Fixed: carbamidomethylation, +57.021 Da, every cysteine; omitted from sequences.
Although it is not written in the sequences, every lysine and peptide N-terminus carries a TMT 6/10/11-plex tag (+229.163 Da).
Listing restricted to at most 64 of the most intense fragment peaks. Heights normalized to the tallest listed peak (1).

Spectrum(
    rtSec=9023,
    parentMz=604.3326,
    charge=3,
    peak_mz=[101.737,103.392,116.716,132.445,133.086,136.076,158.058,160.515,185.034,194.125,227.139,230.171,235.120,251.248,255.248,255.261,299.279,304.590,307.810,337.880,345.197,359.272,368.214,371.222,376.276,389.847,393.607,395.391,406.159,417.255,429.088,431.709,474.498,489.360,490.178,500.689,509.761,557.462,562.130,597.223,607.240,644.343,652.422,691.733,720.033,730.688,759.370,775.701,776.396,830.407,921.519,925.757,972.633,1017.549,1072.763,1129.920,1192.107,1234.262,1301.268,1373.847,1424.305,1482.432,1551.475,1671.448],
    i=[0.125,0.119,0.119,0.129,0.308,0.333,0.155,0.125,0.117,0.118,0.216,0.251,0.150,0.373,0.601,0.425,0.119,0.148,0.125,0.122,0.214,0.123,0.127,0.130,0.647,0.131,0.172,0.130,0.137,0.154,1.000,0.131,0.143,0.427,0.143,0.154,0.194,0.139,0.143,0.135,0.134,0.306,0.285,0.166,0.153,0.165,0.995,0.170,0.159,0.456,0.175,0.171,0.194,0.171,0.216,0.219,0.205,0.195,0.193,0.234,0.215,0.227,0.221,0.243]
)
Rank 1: DLGEDALSEYLK (prob. 99%)
Theoretical neutral mass: 1809.9766 Da; Precursor error: -0.3 ppm; Share of listed intensity explained: 27%; Cleavages seen: 7 of 11; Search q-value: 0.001; From protein: 10-formyltetrahydrofolate dehydrogenase (A0A3Q2EJ96); Taxon: Cyprinodon variegatus; Measured neutral mass: 1809.976 Da; Order not shown by the fragments: L2-E4, L7-E9
Peaks accounted for: 136.076 is Y immonium; 230.171 is cleaved tag; 345.197 is b1; 376.276 is y1; 489.360 is y2; 644.343 is b4; 652.422 is y3; 759.370 is b5; 830.407 is b6

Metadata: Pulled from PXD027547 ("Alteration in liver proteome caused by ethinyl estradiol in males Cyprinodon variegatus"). Sample organism: Cyprinodon variegatus. Experimental condition: run type: fraction series; material: liver; sex: male; TMT mix: 5 ethinyl estradiol 100 ng/L pools and 5 solvent control (DMSO) pools; time: 7 days exposure. Protein digestion was performed with trypsin. Measured on LTQ Orbitrap Elite.